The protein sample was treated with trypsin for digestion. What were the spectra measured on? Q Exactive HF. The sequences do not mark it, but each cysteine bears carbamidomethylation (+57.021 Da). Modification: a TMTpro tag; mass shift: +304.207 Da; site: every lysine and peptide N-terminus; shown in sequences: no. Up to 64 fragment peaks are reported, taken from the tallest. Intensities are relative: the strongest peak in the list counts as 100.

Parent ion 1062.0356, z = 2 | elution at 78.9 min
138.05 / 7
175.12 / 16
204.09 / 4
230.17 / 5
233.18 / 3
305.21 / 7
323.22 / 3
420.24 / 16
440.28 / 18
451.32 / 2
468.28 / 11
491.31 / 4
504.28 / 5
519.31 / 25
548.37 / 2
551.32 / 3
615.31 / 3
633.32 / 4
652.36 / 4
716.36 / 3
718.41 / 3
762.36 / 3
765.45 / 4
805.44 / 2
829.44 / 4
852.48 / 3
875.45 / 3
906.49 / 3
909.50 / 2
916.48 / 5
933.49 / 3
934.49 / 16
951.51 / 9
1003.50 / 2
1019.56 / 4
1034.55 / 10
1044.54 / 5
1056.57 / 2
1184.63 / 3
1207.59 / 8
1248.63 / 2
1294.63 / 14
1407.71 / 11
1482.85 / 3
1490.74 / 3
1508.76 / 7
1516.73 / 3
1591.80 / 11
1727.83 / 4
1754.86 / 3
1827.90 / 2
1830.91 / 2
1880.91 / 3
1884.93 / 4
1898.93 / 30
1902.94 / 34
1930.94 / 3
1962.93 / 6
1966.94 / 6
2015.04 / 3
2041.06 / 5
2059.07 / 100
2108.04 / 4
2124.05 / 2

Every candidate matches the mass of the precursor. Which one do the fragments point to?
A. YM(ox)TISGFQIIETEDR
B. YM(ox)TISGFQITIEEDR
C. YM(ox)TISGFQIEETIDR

Answer: C (YM(ox)TISGFQIEETIDR). Matched b and y ions by option: 14 for A, 14 for B and 17 for C.

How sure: 0.99
Ion assignments: 175.12 [y1]; 305.21 [intact tag]; 440.28 [a1]; 468.28 [b1]; 504.28 [y4]; 551.32 [b2-CH4SO]; 615.31 [b2]; 633.32 [y5]; 652.36 [b3-CH4SO]; 716.36 [b3]; 762.36 [y6]; 765.45 [b4-CH4SO]; 829.44 [b4]; 852.48 [b5-CH4SO]; 875.45 [y7]; 909.50 [b6-CH4SO]; 916.48 [b5]; 1003.50 [y8]; 1056.57 [b7-CH4SO]; 1184.63 [b8-CH4SO]; 1207.59 [y10]; 1248.63 [b8]; 1294.63 [y11]; 1407.71 [y12]; 1490.74 [b10]; 1508.76 [y13]; 1591.80 [y14-CH4SO]; 1930.94 [b14-H2O]